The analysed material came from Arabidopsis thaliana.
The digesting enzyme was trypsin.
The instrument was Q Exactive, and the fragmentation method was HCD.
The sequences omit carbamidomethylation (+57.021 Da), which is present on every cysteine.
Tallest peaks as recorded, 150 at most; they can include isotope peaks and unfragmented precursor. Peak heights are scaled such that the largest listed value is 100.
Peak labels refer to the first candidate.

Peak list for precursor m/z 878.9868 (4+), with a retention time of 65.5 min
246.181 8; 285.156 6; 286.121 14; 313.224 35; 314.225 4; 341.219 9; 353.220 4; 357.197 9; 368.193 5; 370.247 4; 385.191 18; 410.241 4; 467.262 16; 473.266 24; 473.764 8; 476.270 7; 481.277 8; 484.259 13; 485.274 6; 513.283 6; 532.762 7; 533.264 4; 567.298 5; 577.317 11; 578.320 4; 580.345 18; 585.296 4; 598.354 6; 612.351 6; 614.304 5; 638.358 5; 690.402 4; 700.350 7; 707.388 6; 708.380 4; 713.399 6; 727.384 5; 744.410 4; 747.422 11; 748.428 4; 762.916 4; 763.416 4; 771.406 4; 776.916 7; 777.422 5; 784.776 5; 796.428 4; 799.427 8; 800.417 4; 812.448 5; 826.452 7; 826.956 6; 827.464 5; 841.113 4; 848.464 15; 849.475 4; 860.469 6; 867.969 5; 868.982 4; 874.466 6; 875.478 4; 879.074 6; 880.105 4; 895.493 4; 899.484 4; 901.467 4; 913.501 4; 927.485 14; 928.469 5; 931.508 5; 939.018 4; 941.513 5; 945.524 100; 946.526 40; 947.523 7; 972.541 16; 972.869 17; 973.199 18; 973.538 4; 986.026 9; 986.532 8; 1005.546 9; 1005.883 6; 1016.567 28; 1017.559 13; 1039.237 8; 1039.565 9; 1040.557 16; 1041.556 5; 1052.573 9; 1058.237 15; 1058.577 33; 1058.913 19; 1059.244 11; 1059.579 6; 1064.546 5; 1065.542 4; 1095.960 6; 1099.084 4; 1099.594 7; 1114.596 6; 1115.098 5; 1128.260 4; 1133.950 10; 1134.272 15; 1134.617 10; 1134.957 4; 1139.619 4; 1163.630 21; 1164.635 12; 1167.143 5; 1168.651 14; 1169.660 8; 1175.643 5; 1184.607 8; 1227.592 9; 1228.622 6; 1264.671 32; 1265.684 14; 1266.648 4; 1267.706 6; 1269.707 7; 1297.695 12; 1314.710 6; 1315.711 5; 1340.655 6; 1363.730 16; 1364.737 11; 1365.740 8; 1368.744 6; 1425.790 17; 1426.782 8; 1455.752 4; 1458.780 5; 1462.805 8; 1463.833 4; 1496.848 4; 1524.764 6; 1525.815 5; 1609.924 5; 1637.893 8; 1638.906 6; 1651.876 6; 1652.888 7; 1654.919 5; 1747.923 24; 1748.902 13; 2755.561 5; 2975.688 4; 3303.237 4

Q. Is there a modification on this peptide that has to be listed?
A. No modification to report.

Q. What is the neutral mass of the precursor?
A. 3511.918 Da, the result of (m/z minus 1.00728) times 4.

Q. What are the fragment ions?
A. y2 246.181 | y4 476.270 | y5 577.317 | y6 690.402 | y7 747.422 | y8 848.464 | y9 945.524 | y9++ 473.266 | y10 1016.567 | y11 1163.630 | y12 1264.671 | y13 1363.730 | y14 1462.805 | y17 1747.923 | y17++ 874.466 | y20+++ 707.388 | y22++ 1139.619 | y28+++ 972.541 | y29+++ 1005.546 | y30+++ 1039.237 | y31+++ 1058.237 | y34+++ 1133.950 | b4 341.219 | b7 598.354 | b16++ 762.916 | b17 1637.893 | b24++ 1175.643 | b6-H2O 481.277 | b7-H2O 580.345 | b24-NH3++ 1167.143 | a4 313.224 | internal-GGIG 285.156 | internal-PGM 286.121 | internal-VPVG 353.220 | internal-PGMV 385.191 | internal-PGMVV 484.259 | internal-PVGRVE 638.358 | a4 isotope 314.225 | y9++ isotope 473.764 | y5 isotope 578.320 | y7 isotope 748.428 | b16++ isotope 763.416 | y8 isotope 849.475 | y9 isotope 946.526 | y9 2nd isotope 947.523 | y28+++ isotope 972.869 | y28+++ 2nd isotope 973.199 | y28+++ 3rd isotope 973.538 | y29+++ isotope 1005.883 | y30+++ isotope 1039.565 | y31+++ isotope 1058.577 | y31+++ 2nd isotope 1058.913 | y31+++ 3rd isotope 1059.244 | y11 isotope 1164.635 | y12 isotope 1265.684 | y13 isotope 1364.737 | y13 2nd isotope 1365.740 | b17 isotope 1638.906

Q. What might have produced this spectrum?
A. IGGIGTVPVGRVETGMIKPGMVVTFAPTGLTTEVK - 0.99

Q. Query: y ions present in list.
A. y2, y4, y5, y6, y7, y8, y9, y10, y11, y12, y13, y14, y17, y20, y22, y28, y29, y30, y31 and y34.